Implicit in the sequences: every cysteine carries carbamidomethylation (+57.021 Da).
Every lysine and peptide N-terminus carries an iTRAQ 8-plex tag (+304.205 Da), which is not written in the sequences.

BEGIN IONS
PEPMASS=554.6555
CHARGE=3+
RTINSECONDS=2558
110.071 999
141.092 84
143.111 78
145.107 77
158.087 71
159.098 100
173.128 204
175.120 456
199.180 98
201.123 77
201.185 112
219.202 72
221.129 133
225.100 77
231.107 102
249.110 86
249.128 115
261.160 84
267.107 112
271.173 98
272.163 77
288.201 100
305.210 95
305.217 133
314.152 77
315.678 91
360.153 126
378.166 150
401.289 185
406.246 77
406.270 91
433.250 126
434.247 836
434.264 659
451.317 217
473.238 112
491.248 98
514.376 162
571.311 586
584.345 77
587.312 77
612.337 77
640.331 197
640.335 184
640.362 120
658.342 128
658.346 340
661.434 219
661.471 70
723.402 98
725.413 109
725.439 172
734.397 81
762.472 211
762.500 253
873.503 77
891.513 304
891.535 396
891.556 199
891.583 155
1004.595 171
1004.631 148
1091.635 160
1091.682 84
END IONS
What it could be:
1. EHSIETFLILR (very strong, 99%)
PTMs: only the fixed ones
Theoretical neutral mass: 1660.9455 Da
Mass error: -0.5 ppm
Intensity explained: 53%
Bonds covered: 10 of 10
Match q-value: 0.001
Source protein: Adenylate cyclase type 5 (ADCY5, A0ABI7Y2P1)
Position in protein: 635-645
Taxon: Felis catus
Precursor neutral mass: 1660.945 Da
Order not fixed by the main ion series: none
Interpreted peaks:
immonium H: 110.071
SI-CO internal: 173.128
y1: 175.120
SI internal: 201.123
HS internal: 225.100
FL internal: 261.160
y2-NH3: 271.173
y2: 288.201
ETF-H2O internal: 360.153
ETF internal: 378.166
y3: 401.289
b1: 434.247
IETF internal: 491.248
y4: 514.376
b2: 571.311
b3-H2O: 640.335
b3: 658.346
y5: 661.434
y6: 762.500
y7-H2O: 873.503
y7: 891.535
y8: 1004.631
y9: 1091.635

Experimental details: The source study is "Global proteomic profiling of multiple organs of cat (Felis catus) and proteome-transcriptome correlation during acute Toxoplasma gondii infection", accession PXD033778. The sample under study is from Felis catus. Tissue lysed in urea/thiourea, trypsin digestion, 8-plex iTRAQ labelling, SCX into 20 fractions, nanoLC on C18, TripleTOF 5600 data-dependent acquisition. Sample conditions: time: 7 days post-infection. enzyme=trypsin. The data come from TripleTOF 5600.